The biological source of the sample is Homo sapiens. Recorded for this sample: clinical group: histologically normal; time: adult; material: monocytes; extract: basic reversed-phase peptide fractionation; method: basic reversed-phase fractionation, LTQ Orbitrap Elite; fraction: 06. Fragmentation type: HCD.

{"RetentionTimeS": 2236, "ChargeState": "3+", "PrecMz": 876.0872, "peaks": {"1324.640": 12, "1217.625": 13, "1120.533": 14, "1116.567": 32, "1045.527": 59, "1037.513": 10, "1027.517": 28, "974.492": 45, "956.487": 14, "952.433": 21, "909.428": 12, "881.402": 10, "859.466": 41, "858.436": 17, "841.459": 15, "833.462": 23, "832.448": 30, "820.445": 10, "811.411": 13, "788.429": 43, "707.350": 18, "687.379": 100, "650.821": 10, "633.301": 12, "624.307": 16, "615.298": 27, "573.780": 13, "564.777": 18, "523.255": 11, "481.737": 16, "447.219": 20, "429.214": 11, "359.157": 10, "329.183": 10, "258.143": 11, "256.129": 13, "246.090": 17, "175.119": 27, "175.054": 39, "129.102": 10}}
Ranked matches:
1. (carb)-MAPGSSHLGAPASTTTAADATPSGSLAR (90%)
Mods: carbamylation on the N-terminus | Calculated monoisotopic mass: 2625.2453 Da | Intensity explained: 66% | Protein match: Coronin-1B (CORO1B, Q9BR76) | Protein positions: 419-446 | Neutral mass: 2625.240 Da
Fragment matches:
y7: 687.379
y11: 1045.527
y10: 974.492
y8: 788.429
y9: 859.466
b1: 175.054
y12: 1116.567
y11-H2O: 1027.517
y1: 175.119
b10: 952.433
b2: 246.090
y9-H2O: 841.459
b12: 1120.533
y10-H2O: 956.487
y13: 1217.625
internal PAS: 256.129
internal GSL: 258.143
b9: 881.402
internal TAAD: 359.157
internal GSLA: 329.183
y14-H2O^2+: 650.821